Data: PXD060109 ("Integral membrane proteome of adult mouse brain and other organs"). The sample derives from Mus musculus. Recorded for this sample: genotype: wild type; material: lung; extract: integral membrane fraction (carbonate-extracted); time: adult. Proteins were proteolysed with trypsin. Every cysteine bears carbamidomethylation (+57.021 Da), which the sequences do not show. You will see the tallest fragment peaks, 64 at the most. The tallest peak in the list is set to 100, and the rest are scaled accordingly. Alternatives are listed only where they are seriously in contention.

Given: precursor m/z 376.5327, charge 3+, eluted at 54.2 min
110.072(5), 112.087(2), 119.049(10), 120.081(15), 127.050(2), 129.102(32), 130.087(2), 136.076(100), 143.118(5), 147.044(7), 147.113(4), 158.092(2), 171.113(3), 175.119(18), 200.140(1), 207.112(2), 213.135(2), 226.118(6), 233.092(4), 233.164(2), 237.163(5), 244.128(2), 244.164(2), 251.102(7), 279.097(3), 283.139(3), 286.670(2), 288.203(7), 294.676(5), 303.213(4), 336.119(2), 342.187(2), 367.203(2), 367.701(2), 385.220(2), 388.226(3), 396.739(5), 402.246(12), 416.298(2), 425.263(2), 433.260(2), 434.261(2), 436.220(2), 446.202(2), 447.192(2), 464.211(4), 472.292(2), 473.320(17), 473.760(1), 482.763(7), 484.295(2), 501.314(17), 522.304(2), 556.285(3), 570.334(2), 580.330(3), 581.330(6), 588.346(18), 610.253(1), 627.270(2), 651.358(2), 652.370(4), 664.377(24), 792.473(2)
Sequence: YGDKYVNLR
Conf.: 0.99
Mods: none
Formula: C51H78N14O15
Calculated monoisotopic mass: 1126.5771 Da
Mass error: -0.7 ppm
Backbone bonds with an ion: 7 of 8
Source protein: Angiotensin-converting enzyme (Ace, P09470)
Residues: 271-279
Measured neutral mass: 1126.576 Da
Residues whose order the peaks leave open: G2-D3
Matched peaks:
112.09 imm. R-NH3
136.08 imm. Y
158.09 y1-NH3
175.12 y1
244.13 internal DK
288.20 y2
336.12 b3
385.22 y3-NH3
388.23 y6-NH3++
396.74 y6++
402.25 y3
436.22 a4
446.20 b4-H2O
464.21 b4
473.76 y8-H2O++
482.76 y8++
501.31 y4
610.25 b5-NH3
664.38 y5
792.47 y6